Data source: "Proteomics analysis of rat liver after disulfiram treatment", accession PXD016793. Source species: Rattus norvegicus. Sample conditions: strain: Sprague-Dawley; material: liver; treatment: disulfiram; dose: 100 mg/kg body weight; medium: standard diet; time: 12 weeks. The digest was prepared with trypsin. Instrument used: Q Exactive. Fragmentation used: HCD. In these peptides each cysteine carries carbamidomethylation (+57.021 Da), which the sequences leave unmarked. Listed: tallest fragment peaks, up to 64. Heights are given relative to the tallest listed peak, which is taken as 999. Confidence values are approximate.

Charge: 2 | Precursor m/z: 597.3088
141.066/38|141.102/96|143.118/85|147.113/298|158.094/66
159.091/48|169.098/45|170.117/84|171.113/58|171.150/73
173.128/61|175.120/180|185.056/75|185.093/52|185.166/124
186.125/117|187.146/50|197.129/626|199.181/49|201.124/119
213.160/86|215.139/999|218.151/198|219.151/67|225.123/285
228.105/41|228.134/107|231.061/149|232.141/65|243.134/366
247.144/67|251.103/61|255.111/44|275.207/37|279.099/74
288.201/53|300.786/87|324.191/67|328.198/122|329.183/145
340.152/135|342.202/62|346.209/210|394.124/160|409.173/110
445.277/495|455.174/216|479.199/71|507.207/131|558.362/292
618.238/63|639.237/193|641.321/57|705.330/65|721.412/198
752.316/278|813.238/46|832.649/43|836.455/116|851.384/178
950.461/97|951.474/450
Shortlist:
* EIDDYIVQAK | 0.99
Modifications: none; Formula: C53H84N12O19; Error: +4.6 ppm; Bonds covered: 7 of 9; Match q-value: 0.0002; Observed mass: 1192.603 Da; Residues whose order the peaks leave open: E1-I2, D4-Y5
Ions assigned: 147.113 -> y1, 185.166 -> internal IV-CO, 201.124 -> y2-NH3, 213.160 -> internal IV, 215.139 -> a2, 218.151 -> y2, 225.123 -> b2-H2O, 228.134 -> internal VQ, 231.061 -> internal DD, 243.134 -> b2, 251.103 -> internal DY-CO, 279.099 -> internal DY, 328.198 -> y3-H2O, 329.183 -> y3-NH3, 340.152 -> b3-H2O, 346.209 -> y3, 394.124 -> internal DDY, 445.277 -> y4, 455.174 -> b4-H2O, 507.207 -> internal IDDY, 558.362 -> y5, 618.238 -> b5-H2O, 836.455 -> y7, 951.474 -> y8